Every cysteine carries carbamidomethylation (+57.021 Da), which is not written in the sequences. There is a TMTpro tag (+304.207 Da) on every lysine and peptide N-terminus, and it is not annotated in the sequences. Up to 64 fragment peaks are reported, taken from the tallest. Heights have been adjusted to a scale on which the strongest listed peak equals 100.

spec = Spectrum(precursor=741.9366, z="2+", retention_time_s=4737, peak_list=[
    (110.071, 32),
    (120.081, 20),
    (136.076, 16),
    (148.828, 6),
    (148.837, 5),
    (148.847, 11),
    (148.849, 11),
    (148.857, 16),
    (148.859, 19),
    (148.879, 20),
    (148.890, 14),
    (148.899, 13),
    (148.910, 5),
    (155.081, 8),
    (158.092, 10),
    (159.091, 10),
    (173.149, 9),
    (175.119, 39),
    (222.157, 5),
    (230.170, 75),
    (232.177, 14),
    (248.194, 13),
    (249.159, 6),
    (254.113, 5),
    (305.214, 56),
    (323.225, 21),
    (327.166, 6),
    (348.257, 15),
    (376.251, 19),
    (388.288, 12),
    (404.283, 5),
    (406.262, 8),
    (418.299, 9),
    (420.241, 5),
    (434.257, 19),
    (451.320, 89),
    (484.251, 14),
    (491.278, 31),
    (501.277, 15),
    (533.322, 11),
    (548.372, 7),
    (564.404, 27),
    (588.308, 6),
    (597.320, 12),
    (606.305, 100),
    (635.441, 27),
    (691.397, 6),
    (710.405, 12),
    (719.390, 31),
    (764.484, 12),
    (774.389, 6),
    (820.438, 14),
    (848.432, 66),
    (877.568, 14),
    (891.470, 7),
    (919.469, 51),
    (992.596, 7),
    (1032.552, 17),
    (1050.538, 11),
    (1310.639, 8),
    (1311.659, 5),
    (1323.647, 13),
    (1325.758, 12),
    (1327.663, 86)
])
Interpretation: DDALEAIK
Posterior probability: 80%
Alternative assignments: DADLEAIK 20%
Precursor neutral mass: 1481.859 Da
Ions assigned under the best match: 451.320 -> y1 | 564.404 -> y2 | 635.441 -> y3 | 764.484 -> y4 | 877.568 -> y5 | 420.241 -> b1 | 606.305 -> b3 | 719.390 -> b4 | 848.432 -> b5 | 919.469 -> b6 | 1032.552 -> b7 | 691.397 -> a4 | 820.438 -> a5 | 891.470 -> a6 | 305.214 -> tag ion
Probably co-isolated: EYLWSPSAAR, 2+, precursor 742.40. Ions: 175.119 -> y1 | 501.277 -> y5 | 588.308 -> y6 | 597.320 -> b2 | 710.405 -> b3 | 774.389 -> y7 | 1050.538 -> y9

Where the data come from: Source organism: Mus musculus. Conditions of this sample: material: chondrocytes; extract: total protein (unenriched); fraction: 08. Proteins were subjected to digestion with trypsin. The peptides were measured on Orbitrap Fusion Lumos.